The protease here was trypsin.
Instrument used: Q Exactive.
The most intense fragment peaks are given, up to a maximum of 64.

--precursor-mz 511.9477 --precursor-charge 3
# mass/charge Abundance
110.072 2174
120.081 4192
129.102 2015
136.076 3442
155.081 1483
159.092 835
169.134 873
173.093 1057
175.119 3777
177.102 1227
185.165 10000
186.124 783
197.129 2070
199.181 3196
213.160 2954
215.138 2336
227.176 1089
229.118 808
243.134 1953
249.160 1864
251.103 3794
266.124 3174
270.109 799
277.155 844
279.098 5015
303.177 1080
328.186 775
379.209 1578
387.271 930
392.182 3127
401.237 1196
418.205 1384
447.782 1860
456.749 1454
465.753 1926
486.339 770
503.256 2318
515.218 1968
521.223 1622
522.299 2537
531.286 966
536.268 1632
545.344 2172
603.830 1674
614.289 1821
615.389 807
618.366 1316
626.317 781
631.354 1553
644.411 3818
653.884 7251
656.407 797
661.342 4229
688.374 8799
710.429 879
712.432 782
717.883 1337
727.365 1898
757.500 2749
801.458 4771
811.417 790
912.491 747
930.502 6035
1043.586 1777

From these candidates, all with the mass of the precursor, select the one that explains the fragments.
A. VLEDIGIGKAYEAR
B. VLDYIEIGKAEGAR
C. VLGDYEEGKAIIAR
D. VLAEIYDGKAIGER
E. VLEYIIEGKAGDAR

B

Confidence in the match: very high, 99%
Fragment ions: y1 175.119; y3 303.177; y5 503.256; y6 631.354; y7 688.374; y8 801.458; y8^2 401.237; y9 930.502; y9^2 465.753; y10 1043.586; y10^2 522.299; y11^2 603.830; y12^2 661.342; y13^2 717.883; b2 213.160; b3 328.186; y9-18 912.491; y9-18^2 456.749; a2 185.165; internal GK 186.124; internal IE-28 215.138; internal LD 229.118; internal IE 243.134; internal YI-28 249.160; internal DY-28 251.103; internal YI 277.155; internal DY 279.098; internal LDY 392.182; internal DYIE 521.223; Y immonium 136.076